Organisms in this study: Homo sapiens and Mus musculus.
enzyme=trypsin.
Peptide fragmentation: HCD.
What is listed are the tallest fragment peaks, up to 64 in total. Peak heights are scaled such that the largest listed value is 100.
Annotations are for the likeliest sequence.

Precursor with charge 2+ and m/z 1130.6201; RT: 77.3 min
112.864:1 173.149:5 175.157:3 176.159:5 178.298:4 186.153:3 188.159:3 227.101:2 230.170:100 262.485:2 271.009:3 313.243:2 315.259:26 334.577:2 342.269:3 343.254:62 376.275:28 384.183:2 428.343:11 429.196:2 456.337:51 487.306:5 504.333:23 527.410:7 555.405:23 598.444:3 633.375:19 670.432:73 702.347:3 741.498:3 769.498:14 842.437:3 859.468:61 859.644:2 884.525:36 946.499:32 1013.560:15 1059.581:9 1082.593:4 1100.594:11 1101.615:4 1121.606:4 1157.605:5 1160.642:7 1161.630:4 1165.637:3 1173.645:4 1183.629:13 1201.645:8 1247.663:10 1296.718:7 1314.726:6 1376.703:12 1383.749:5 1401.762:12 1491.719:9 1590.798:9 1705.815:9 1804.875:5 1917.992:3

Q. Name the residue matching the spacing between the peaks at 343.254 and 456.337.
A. It works out to 113.083, which fits leucine or isoleucine (L/I) (residue mass 113.084).

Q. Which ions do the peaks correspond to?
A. 227.10 (internal PE), 230.17 (whole tag), 315.26 (a1), 343.25 (b1), 376.28 (y1), 428.34 (a2), 429.20 (internal VDVD), 456.34 (b2), 487.31 (y2-NH3), 504.33 (y2), 527.41 (a3), 555.41 (b3), 633.38 (y3), 670.43 (b4), 769.50 (b5), 842.44 (y5-NH3), 859.47 (y5), 884.53 (b6), 946.50 (y6), 1013.56 (b7), 1059.58 (y7), 1082.59 (b8-H2O), 1100.59 (b8), 1121.61 (p-H2O++), 1160.64 (y8), 1173.65 (a9), 1183.63 (b9-H2O), 1201.65 (b9), 1247.66 (y9), 1296.72 (b10-H2O), 1314.73 (b10), 1376.70 (y10), 1383.75 (b11-H2O), 1401.76 (b11), 1491.72 (y11), 1590.80 (y12), 1705.82 (y13), 1804.88 (y14), 1917.99 (y15)

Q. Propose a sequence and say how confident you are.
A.
1. [+229.1629]-LLVDVDESTLSPEEQK[+229.1629] (confidence 0.99)